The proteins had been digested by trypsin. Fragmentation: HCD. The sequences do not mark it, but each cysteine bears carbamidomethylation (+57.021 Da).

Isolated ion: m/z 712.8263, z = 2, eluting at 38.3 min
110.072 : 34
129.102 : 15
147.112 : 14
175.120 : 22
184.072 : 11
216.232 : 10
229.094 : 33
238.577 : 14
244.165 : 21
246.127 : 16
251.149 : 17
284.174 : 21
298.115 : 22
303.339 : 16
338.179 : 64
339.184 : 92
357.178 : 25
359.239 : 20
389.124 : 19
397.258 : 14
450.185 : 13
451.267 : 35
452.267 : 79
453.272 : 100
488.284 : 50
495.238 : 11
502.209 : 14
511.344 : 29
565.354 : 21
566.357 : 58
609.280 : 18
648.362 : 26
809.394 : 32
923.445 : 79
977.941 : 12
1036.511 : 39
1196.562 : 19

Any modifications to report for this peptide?
No modifications to list.

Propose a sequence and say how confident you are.
NNCINSLNSSSSK (confidence 0.99)

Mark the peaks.
y1-18 = 129.102; y1 = 147.112; b2 = 229.094; b3 = 389.124; y5 = 495.238; b4 = 502.209; y6 = 609.280; y8 = 809.394; y9 = 923.445; y10 = 1036.511; y11 = 1196.562